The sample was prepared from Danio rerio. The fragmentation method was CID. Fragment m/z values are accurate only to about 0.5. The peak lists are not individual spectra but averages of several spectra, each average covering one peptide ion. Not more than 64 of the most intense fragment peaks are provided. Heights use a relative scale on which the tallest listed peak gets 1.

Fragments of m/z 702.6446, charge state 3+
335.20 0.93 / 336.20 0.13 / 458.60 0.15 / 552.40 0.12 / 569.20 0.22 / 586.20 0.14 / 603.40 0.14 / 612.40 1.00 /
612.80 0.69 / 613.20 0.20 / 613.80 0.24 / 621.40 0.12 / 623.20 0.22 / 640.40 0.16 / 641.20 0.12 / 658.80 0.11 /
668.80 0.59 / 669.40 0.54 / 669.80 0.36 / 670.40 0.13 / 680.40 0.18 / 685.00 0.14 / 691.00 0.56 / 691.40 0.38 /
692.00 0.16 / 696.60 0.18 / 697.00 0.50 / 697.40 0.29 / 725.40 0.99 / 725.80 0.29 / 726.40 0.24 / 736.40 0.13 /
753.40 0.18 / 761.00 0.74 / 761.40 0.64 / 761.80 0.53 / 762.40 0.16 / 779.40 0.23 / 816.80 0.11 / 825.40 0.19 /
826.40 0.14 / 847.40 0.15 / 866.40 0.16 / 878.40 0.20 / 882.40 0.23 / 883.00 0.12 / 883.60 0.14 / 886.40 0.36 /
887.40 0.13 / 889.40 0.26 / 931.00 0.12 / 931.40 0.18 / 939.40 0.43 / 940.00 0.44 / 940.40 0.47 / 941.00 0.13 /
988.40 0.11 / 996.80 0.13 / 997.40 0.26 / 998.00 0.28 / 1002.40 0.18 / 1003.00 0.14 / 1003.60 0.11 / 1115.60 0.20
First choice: LDNNEALLGSYHVDDDC[+57.0215]R
Conf.: high
Modifications: carbamidomethylation on C17
Matched intensity: 43%
Cleavages seen: 12 of 17
Order not shown by the fragments: S10-H12, C17-R18
Explained peaks: 612.40: y10++, 725.40: y12++, 335.20: y2, 761.00: y13++, 668.80: y11++, 697.00: parent-H2O+++, 940.40: b9, 939.40: y16++, 886.40: b16++, 997.40: y17++, 779.40: y6, 882.40: y15++, 569.20: b5-NH3, 825.40: y14++, 753.40: b7-NH3, 680.40: y5, 866.40: b8-NH3, 586.20: b5